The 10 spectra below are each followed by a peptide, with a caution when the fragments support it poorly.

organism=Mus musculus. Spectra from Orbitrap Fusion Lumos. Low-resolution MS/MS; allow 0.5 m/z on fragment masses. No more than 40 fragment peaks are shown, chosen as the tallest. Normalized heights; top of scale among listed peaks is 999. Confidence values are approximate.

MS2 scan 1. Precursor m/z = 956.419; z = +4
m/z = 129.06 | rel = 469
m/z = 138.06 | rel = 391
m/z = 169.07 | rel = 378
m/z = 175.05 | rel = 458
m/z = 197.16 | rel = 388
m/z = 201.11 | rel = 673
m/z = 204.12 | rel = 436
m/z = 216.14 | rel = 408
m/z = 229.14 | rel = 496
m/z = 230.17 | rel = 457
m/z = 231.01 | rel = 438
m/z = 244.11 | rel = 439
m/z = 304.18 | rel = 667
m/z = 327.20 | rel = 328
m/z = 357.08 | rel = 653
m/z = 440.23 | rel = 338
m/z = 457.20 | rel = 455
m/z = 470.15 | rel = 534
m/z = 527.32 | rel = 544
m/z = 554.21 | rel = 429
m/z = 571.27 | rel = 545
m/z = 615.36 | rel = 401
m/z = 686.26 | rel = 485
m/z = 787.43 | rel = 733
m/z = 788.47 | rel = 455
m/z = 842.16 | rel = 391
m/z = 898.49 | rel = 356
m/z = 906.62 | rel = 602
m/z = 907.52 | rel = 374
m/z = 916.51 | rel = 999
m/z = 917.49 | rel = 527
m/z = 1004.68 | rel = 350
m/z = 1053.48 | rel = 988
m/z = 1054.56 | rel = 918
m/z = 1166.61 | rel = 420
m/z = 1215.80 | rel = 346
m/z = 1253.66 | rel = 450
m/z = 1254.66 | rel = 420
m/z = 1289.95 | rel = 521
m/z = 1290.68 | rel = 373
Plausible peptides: unidentified

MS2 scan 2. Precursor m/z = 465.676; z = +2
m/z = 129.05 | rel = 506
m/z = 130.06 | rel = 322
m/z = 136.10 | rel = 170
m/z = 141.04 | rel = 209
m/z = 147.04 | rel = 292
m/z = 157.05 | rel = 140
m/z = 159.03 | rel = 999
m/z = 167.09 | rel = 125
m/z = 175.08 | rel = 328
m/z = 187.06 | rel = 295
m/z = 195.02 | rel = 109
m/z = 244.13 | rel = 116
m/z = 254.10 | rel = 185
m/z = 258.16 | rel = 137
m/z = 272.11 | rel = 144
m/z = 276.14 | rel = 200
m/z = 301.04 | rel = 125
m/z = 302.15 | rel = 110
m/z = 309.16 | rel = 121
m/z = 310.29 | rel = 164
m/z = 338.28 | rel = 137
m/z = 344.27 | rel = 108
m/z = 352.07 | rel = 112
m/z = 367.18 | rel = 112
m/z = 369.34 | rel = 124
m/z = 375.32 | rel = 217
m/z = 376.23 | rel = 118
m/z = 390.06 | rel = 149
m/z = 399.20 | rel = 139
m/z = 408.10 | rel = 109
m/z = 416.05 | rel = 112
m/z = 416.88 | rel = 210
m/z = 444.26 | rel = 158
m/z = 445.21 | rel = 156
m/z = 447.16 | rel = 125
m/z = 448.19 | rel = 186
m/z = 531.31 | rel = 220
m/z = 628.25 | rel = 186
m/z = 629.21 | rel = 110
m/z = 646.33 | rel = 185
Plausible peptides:
#1 DADSS[+79.9663]VEK (toss-up)
#2 DADS[+79.9663]SVEK (toss-up)
The doubt is over which residue is modified.
Explained peaks (best match):
m/z = 129.05 | rel = 506 | assignment = y1-H2O
m/z = 130.06 | rel = 322 | assignment = ?
m/z = 136.10 | rel = 170 | assignment = ?
m/z = 141.04 | rel = 209 | assignment = ?
m/z = 147.04 | rel = 292 | assignment = y1
m/z = 157.05 | rel = 140 | assignment = ?
m/z = 159.03 | rel = 999 | assignment = a2
m/z = 167.09 | rel = 125 | assignment = ?
m/z = 175.08 | rel = 328 | assignment = ?
m/z = 187.06 | rel = 295 | assignment = b2
m/z = 195.02 | rel = 109 | assignment = ?
m/z = 244.13 | rel = 116 | assignment = ?
m/z = 254.10 | rel = 185 | assignment = ?
m/z = 258.16 | rel = 137 | assignment = y2-H2O
m/z = 272.11 | rel = 144 | assignment = ?
m/z = 276.14 | rel = 200 | assignment = y2
m/z = 301.04 | rel = 125 | assignment = ?
m/z = 302.15 | rel = 110 | assignment = ?
m/z = 309.16 | rel = 121 | assignment = ?
m/z = 310.29 | rel = 164 | assignment = ?
m/z = 338.28 | rel = 137 | assignment = ?
m/z = 344.27 | rel = 108 | assignment = ?
m/z = 352.07 | rel = 112 | assignment = ?
m/z = 367.18 | rel = 112 | assignment = ?
m/z = 369.34 | rel = 124 | assignment = ?
m/z = 375.32 | rel = 217 | assignment = y3
m/z = 376.23 | rel = 118 | assignment = ?
m/z = 390.06 | rel = 149 | assignment = ?
m/z = 399.20 | rel = 139 | assignment = ?
m/z = 408.10 | rel = 109 | assignment = ?
m/z = 416.05 | rel = 112 | assignment = ?
m/z = 416.88 | rel = 210 | assignment = prec-H3PO4^2+
m/z = 444.26 | rel = 158 | assignment = y4-H3PO4
m/z = 445.21 | rel = 156 | assignment = ?
m/z = 447.16 | rel = 125 | assignment = ?
m/z = 448.19 | rel = 186 | assignment = ?
m/z = 531.31 | rel = 220 | assignment = y5-H3PO4
m/z = 628.25 | rel = 186 | assignment = ?
m/z = 629.21 | rel = 110 | assignment = ?
m/z = 646.33 | rel = 185 | assignment = y6-H3PO4

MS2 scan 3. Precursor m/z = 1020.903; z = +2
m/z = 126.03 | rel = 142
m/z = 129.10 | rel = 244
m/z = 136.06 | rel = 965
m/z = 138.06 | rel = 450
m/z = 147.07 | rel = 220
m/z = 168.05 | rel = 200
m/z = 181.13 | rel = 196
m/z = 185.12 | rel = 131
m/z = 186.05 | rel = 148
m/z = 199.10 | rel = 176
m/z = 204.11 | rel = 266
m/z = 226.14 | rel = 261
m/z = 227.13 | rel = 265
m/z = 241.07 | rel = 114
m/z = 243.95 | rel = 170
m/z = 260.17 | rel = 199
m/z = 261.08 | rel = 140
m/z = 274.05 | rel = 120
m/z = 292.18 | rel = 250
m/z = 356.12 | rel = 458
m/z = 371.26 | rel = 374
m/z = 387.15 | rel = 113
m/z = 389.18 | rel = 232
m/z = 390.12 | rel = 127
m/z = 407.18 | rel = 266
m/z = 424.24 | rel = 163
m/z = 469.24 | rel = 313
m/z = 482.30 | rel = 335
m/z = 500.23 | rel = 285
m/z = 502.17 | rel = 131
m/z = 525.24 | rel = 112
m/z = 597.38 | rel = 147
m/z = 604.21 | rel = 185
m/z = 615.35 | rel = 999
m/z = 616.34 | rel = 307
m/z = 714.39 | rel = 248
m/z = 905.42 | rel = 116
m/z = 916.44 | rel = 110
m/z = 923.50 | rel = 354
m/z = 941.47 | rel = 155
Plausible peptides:
#1 SAYQDYDS[+79.9663]DSDVPEELK (toss-up)
#2 S[+79.9663]AYQDYDSDSDVPEELK (long shot)
#3 SAYQDY[+79.9663]DSDSDVPEELK (long shot)
The doubt is over which residue is modified.
Explained peaks (best match):
m/z = 126.03 | rel = 142 | assignment = ?
m/z = 129.10 | rel = 244 | assignment = y1-H2O
m/z = 136.06 | rel = 965 | assignment = immonium Y
m/z = 138.06 | rel = 450 | assignment = ?
m/z = 147.07 | rel = 220 | assignment = y1
m/z = 168.05 | rel = 200 | assignment = ?
m/z = 181.13 | rel = 196 | assignment = ?
m/z = 185.12 | rel = 131 | assignment = ?
m/z = 186.05 | rel = 148 | assignment = ?
m/z = 199.10 | rel = 176 | assignment = ?
m/z = 204.11 | rel = 266 | assignment = ?
m/z = 226.14 | rel = 261 | assignment = ?
m/z = 227.13 | rel = 265 | assignment = ?
m/z = 241.07 | rel = 114 | assignment = ?
m/z = 243.95 | rel = 170 | assignment = ?
m/z = 260.17 | rel = 199 | assignment = y2
m/z = 261.08 | rel = 140 | assignment = ?
m/z = 274.05 | rel = 120 | assignment = ?
m/z = 292.18 | rel = 250 | assignment = ?
m/z = 356.12 | rel = 458 | assignment = ?
m/z = 371.26 | rel = 374 | assignment = ?
m/z = 387.15 | rel = 113 | assignment = ?
m/z = 389.18 | rel = 232 | assignment = y3
m/z = 390.12 | rel = 127 | assignment = ?
m/z = 407.18 | rel = 266 | assignment = ?
m/z = 424.24 | rel = 163 | assignment = ?
m/z = 469.24 | rel = 313 | assignment = ?
m/z = 482.30 | rel = 335 | assignment = ?
m/z = 500.23 | rel = 285 | assignment = y4-H2O
m/z = 502.17 | rel = 131 | assignment = ?
m/z = 525.24 | rel = 112 | assignment = ?
m/z = 597.38 | rel = 147 | assignment = y5-H2O
m/z = 604.21 | rel = 185 | assignment = ?
m/z = 615.35 | rel = 999 | assignment = y5
m/z = 616.34 | rel = 307 | assignment = y5 13C
m/z = 714.39 | rel = 248 | assignment = y6
m/z = 905.42 | rel = 116 | assignment = ?
m/z = 916.44 | rel = 110 | assignment = y8
m/z = 923.50 | rel = 354 | assignment = ?
m/z = 941.47 | rel = 155 | assignment = ?

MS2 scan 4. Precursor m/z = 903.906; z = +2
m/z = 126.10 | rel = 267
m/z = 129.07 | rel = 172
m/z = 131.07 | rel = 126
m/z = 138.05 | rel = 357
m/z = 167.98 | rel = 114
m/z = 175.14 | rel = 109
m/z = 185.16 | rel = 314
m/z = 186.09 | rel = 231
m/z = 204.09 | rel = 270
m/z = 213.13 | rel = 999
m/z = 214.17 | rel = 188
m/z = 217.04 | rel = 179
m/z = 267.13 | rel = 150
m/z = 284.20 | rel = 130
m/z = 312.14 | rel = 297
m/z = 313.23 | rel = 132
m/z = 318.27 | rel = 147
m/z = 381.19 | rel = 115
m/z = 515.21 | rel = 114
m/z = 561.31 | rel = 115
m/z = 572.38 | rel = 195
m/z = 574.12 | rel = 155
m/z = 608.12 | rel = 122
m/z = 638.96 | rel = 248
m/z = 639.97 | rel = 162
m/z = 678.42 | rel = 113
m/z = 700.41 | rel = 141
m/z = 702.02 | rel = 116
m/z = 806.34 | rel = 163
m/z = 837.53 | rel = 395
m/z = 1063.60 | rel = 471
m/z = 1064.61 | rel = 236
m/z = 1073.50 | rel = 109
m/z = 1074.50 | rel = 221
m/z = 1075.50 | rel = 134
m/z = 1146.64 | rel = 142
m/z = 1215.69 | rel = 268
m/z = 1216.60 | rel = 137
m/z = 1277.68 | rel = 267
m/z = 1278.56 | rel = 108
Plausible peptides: unassigned

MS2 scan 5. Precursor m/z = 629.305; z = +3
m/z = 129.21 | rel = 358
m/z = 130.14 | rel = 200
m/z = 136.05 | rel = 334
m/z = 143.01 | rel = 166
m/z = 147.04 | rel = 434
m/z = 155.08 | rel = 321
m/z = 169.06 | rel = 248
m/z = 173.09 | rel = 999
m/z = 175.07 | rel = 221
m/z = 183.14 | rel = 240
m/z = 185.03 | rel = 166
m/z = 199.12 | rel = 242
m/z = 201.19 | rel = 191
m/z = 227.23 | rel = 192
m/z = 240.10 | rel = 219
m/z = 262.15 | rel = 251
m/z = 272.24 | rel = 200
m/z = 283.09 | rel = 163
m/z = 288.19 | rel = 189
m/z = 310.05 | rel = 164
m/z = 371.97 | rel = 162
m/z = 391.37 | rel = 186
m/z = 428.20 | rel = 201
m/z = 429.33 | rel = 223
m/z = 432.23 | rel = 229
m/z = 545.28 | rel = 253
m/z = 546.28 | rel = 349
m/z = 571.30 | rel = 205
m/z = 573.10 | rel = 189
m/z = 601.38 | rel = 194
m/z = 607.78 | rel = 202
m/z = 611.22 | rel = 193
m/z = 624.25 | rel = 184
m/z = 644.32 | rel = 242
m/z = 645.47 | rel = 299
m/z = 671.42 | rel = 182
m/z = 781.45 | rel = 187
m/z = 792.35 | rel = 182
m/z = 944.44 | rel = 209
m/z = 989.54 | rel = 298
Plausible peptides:
#1 SLSTS[+79.9663]GESLYHVLGLDK (toss-up)
#2 SLST[+79.9663]SGESLYHVLGLDK (long shot)
#3 SLSTSGES[+79.9663]LYHVLGLDK (long shot)
#4 SLS[+79.9663]TSGESLYHVLGLDK (long shot)
The doubt is over which residue is modified.
Explained peaks (best match):
m/z = 129.21 | rel = 358 | assignment = ?
m/z = 130.14 | rel = 200 | assignment = ?
m/z = 136.05 | rel = 334 | assignment = immonium Y
m/z = 143.01 | rel = 166 | assignment = ?
m/z = 147.04 | rel = 434 | assignment = y1
m/z = 155.08 | rel = 321 | assignment = ?
m/z = 169.06 | rel = 248 | assignment = ?
m/z = 173.09 | rel = 999 | assignment = a2
m/z = 175.07 | rel = 221 | assignment = ?
m/z = 183.14 | rel = 240 | assignment = b2-H2O
m/z = 185.03 | rel = 166 | assignment = ?
m/z = 199.12 | rel = 242 | assignment = ?
m/z = 201.19 | rel = 191 | assignment = b2
m/z = 227.23 | rel = 192 | assignment = ?
m/z = 240.10 | rel = 219 | assignment = ?
m/z = 262.15 | rel = 251 | assignment = y2
m/z = 272.24 | rel = 200 | assignment = ?
m/z = 283.09 | rel = 163 | assignment = ?
m/z = 288.19 | rel = 189 | assignment = b3
m/z = 310.05 | rel = 164 | assignment = ?
m/z = 371.97 | rel = 162 | assignment = ?
m/z = 391.37 | rel = 186 | assignment = y7^2+
m/z = 428.20 | rel = 201 | assignment = ?
m/z = 429.33 | rel = 223 | assignment = ?
m/z = 432.23 | rel = 229 | assignment = y4
m/z = 545.28 | rel = 253 | assignment = y5
m/z = 546.28 | rel = 349 | assignment = ?
m/z = 571.30 | rel = 205 | assignment = ?
m/z = 573.10 | rel = 189 | assignment = y10^2+ or b11-H3PO4^2+
m/z = 601.38 | rel = 194 | assignment = ?
m/z = 607.78 | rel = 202 | assignment = ?
m/z = 611.22 | rel = 193 | assignment = ?
m/z = 624.25 | rel = 184 | assignment = ?
m/z = 644.32 | rel = 242 | assignment = y6
m/z = 645.47 | rel = 299 | assignment = ?
m/z = 671.42 | rel = 182 | assignment = b12^2+
m/z = 781.45 | rel = 187 | assignment = y7
m/z = 792.35 | rel = 182 | assignment = ?
m/z = 944.44 | rel = 209 | assignment = y8
m/z = 989.54 | rel = 298 | assignment = ?

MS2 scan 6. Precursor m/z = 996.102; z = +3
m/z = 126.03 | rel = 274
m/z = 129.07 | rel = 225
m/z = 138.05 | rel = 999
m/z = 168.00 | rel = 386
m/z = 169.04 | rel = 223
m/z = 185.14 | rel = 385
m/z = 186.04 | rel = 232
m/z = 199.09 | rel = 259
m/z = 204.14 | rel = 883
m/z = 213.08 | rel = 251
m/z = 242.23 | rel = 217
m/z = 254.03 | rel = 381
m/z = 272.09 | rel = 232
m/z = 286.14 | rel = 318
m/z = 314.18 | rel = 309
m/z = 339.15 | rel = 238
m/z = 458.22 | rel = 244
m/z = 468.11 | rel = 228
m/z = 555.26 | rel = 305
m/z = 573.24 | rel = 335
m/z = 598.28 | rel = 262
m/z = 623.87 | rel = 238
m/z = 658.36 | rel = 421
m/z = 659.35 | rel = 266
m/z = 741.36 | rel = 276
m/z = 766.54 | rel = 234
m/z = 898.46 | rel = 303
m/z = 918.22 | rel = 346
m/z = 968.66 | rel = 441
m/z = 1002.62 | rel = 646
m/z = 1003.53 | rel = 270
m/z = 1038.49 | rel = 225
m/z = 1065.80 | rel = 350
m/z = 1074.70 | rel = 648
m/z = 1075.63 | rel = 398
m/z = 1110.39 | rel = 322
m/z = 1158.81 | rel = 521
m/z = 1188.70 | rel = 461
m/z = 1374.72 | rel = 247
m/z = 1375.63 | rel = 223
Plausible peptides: no reliable match

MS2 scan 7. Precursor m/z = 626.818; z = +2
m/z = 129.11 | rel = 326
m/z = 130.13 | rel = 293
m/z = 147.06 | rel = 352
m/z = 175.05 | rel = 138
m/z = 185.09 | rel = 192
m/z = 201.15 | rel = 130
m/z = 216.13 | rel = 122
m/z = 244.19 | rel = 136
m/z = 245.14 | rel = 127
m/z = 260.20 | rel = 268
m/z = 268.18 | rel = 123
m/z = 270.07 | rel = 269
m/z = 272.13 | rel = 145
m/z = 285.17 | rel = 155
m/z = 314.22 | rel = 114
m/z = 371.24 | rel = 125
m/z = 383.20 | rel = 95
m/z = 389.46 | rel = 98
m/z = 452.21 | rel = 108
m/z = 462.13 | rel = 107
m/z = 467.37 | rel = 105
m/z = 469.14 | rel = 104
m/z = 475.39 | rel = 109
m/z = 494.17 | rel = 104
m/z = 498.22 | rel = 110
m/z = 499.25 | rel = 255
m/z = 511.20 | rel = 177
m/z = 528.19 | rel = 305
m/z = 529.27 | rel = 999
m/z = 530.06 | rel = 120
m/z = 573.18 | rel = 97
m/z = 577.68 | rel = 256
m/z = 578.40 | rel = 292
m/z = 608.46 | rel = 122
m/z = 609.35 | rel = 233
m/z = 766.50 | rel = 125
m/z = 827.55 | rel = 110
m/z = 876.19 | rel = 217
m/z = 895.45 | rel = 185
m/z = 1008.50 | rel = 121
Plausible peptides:
#1 RLNEIS[+79.9663]AELK (near certain)
Explained peaks:
m/z = 129.11 | rel = 326 | assignment = a1
m/z = 130.13 | rel = 293 | assignment = ?
m/z = 147.06 | rel = 352 | assignment = y1
m/z = 175.05 | rel = 138 | assignment = ?
m/z = 185.09 | rel = 192 | assignment = ?
m/z = 201.15 | rel = 130 | assignment = ?
m/z = 216.13 | rel = 122 | assignment = ?
m/z = 244.19 | rel = 136 | assignment = ?
m/z = 245.14 | rel = 127 | assignment = ?
m/z = 260.20 | rel = 268 | assignment = y2
m/z = 268.18 | rel = 123 | assignment = ?
m/z = 270.07 | rel = 269 | assignment = b2
m/z = 272.13 | rel = 145 | assignment = ?
m/z = 285.17 | rel = 155 | assignment = ?
m/z = 314.22 | rel = 114 | assignment = y5^2+
m/z = 371.24 | rel = 125 | assignment = ?
m/z = 383.20 | rel = 95 | assignment = ?
m/z = 389.46 | rel = 98 | assignment = ?
m/z = 452.21 | rel = 108 | assignment = ?
m/z = 462.13 | rel = 107 | assignment = ?
m/z = 467.37 | rel = 105 | assignment = ?
m/z = 469.14 | rel = 104 | assignment = ?
m/z = 475.39 | rel = 109 | assignment = ?
m/z = 494.17 | rel = 104 | assignment = ?
m/z = 498.22 | rel = 110 | assignment = ?
m/z = 499.25 | rel = 255 | assignment = ?
m/z = 511.20 | rel = 177 | assignment = ?
m/z = 528.19 | rel = 305 | assignment = ?
m/z = 529.27 | rel = 999 | assignment = y5-H3PO4
m/z = 530.06 | rel = 120 | assignment = ?
m/z = 573.18 | rel = 97 | assignment = ?
m/z = 577.68 | rel = 256 | assignment = ?
m/z = 578.40 | rel = 292 | assignment = ?
m/z = 608.46 | rel = 122 | assignment = b5-H2O
m/z = 609.35 | rel = 233 | assignment = b5-NH3 or y5-H2O
m/z = 766.50 | rel = 125 | assignment = b7-H3PO4
m/z = 827.55 | rel = 110 | assignment = ?
m/z = 876.19 | rel = 217 | assignment = ?
m/z = 895.45 | rel = 185 | assignment = b8-H3PO4
m/z = 1008.50 | rel = 121 | assignment = b9-H3PO4

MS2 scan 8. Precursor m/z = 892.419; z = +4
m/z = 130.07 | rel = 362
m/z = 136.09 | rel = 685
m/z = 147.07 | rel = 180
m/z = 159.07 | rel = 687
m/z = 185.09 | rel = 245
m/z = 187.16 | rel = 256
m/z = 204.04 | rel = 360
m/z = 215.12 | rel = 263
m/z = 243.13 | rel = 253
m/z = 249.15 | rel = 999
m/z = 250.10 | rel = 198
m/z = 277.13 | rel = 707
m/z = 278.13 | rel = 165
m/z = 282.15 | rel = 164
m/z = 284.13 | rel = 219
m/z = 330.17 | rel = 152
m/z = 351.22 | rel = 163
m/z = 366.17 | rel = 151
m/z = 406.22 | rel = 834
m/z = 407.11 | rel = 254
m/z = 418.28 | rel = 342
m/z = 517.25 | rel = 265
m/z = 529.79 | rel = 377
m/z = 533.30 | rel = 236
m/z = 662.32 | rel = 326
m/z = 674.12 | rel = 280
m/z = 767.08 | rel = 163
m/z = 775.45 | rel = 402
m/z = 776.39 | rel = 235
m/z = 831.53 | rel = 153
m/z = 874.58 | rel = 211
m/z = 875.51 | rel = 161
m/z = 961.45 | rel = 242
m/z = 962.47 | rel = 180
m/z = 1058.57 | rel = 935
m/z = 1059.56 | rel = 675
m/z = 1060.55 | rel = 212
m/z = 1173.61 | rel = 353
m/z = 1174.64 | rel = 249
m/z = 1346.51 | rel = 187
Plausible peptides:
#1 YLELPPRPS[+79.9663]PESSESDWETLDPSVLEDASLK (likely)
#2 YLELPPRPSPES[+79.9663]SESDWETLDPSVLEDASLK (long shot)
#3 YLELPPRPSPESS[+79.9663]ESDWETLDPSVLEDASLK (long shot)
#4 YLELPPRPSPESSES[+79.9663]DWETLDPSVLEDASLK (long shot)
The doubt is over which residue is modified.
Explained peaks (best match):
m/z = 130.07 | rel = 362 | assignment = ?
m/z = 136.09 | rel = 685 | assignment = immonium Y
m/z = 147.07 | rel = 180 | assignment = y1
m/z = 159.07 | rel = 687 | assignment = immonium W
m/z = 185.09 | rel = 245 | assignment = ?
m/z = 187.16 | rel = 256 | assignment = ?
m/z = 204.04 | rel = 360 | assignment = ?
m/z = 215.12 | rel = 263 | assignment = ?
m/z = 243.13 | rel = 253 | assignment = y2-NH3
m/z = 249.15 | rel = 999 | assignment = a2
m/z = 250.10 | rel = 198 | assignment = ?
m/z = 277.13 | rel = 707 | assignment = b2
m/z = 278.13 | rel = 165 | assignment = ?
m/z = 282.15 | rel = 164 | assignment = ?
m/z = 284.13 | rel = 219 | assignment = ?
m/z = 330.17 | rel = 152 | assignment = y3-NH3
m/z = 351.22 | rel = 163 | assignment = ?
m/z = 366.17 | rel = 151 | assignment = ?
m/z = 406.22 | rel = 834 | assignment = b3
m/z = 407.11 | rel = 254 | assignment = b3 13C
m/z = 418.28 | rel = 342 | assignment = y4
m/z = 517.25 | rel = 265 | assignment = ?
m/z = 529.79 | rel = 377 | assignment = y10^2+
m/z = 533.30 | rel = 236 | assignment = y5
m/z = 662.32 | rel = 326 | assignment = y6
m/z = 674.12 | rel = 280 | assignment = ?
m/z = 767.08 | rel = 163 | assignment = ?
m/z = 775.45 | rel = 402 | assignment = y7
m/z = 776.39 | rel = 235 | assignment = y7 13C
m/z = 831.53 | rel = 153 | assignment = ?
m/z = 874.58 | rel = 211 | assignment = y8
m/z = 875.51 | rel = 161 | assignment = ?
m/z = 961.45 | rel = 242 | assignment = y9
m/z = 962.47 | rel = 180 | assignment = y9 13C
m/z = 1058.57 | rel = 935 | assignment = y10
m/z = 1059.56 | rel = 675 | assignment = y10 13C
m/z = 1060.55 | rel = 212 | assignment = ?
m/z = 1173.61 | rel = 353 | assignment = y11
m/z = 1174.64 | rel = 249 | assignment = y11 13C
m/z = 1346.51 | rel = 187 | assignment = ?

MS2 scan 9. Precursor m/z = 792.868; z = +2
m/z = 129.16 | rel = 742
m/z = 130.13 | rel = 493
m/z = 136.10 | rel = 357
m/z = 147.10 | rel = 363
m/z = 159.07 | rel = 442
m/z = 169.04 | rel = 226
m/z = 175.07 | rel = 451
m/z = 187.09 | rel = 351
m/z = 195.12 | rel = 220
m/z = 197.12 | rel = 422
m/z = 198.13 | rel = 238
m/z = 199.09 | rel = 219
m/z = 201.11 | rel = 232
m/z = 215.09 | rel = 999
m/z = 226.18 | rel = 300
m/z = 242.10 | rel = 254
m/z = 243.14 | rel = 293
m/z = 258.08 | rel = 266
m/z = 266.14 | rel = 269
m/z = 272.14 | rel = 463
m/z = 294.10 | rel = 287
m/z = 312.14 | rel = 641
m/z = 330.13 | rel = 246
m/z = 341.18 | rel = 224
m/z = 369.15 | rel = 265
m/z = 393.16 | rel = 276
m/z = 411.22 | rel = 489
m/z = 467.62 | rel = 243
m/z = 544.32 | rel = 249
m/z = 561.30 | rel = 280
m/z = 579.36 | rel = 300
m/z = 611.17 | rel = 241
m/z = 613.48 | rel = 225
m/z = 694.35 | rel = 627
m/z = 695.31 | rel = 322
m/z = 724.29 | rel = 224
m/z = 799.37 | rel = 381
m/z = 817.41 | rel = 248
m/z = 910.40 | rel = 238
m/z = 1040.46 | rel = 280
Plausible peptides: unassigned

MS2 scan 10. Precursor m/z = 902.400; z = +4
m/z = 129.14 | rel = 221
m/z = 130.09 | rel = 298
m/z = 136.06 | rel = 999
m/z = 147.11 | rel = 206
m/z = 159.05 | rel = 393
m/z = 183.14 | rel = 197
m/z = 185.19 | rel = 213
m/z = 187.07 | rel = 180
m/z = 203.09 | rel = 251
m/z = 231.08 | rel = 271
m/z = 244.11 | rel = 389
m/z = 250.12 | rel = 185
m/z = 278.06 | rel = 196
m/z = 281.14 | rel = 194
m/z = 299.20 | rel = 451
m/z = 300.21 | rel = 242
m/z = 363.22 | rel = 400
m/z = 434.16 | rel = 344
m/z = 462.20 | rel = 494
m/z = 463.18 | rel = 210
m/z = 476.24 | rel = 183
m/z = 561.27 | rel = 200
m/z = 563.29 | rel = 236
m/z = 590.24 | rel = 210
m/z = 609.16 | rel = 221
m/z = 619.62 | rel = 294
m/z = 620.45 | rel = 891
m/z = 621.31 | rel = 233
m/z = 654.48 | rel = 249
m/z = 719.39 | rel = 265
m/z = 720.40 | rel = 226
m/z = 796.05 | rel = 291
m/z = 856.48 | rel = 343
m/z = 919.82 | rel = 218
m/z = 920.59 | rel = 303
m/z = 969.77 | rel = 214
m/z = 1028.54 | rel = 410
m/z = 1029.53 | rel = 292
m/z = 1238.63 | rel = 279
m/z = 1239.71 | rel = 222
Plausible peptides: none found